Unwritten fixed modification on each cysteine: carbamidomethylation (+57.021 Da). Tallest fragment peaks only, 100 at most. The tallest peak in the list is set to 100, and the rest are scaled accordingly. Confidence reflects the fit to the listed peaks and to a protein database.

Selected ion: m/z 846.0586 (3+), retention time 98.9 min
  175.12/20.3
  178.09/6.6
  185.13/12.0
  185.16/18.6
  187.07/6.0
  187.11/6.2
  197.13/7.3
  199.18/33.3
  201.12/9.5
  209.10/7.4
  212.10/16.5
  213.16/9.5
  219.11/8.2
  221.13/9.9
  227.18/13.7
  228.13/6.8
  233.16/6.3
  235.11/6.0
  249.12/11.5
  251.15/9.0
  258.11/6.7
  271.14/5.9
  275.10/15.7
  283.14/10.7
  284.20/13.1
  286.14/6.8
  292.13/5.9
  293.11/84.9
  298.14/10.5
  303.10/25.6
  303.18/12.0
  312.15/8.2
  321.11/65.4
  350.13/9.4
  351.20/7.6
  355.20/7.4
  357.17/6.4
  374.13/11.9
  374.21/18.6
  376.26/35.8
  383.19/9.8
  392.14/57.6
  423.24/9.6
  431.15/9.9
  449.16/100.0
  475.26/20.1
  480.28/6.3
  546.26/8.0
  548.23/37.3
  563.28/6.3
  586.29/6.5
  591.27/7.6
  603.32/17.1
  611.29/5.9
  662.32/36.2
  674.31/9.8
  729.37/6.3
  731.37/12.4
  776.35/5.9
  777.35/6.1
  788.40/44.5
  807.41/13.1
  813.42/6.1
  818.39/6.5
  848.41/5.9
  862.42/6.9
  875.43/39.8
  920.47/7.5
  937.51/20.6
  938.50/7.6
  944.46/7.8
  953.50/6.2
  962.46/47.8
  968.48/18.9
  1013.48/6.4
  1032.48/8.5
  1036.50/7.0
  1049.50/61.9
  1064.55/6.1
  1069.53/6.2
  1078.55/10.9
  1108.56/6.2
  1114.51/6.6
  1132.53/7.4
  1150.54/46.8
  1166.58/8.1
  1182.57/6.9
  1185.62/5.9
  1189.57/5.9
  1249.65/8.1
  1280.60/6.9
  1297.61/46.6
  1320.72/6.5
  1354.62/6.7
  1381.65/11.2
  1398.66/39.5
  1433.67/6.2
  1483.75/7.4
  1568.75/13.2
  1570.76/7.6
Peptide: [Acetyl]-DYAGVFSDAGLTFTSSSGQQTAQR - strong
Theoretical neutral mass: 2535.1514 Da | Precursor error: +1.0 ppm | Intensity explained: 59% | Precursor neutral mass: 2535.154 Da
Peak annotations:
y1 175.12
y2 303.18
y3 374.21
y4 475.26
y5 603.32
y6 731.37
y7 788.40
y8 875.43
y9 962.46
y10 1049.50
y11 1150.54
y12 1297.61
y13 1398.66
y15 1568.75
b2 321.11
b3 392.14
b4 449.16
b5 548.23
y5-NH3 586.29
y9-H2O 944.46
y11-H2O 1132.53
y12-NH3 1280.60
b2-H2O 303.10
b3-H2O 374.13
b4-H2O 431.15
a2 293.11
int. DA 187.07
int. TF-CO 221.13
int. AGV 228.13
int. YA 235.11
int. TF 249.12
int. YAG 292.13
int. FSD 350.13
int. DAGL 357.17

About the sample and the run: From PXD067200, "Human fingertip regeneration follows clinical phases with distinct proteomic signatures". Species sampled: Homo sapiens. The digesting enzyme was trypsin. The measurements were made on Q Exactive HF.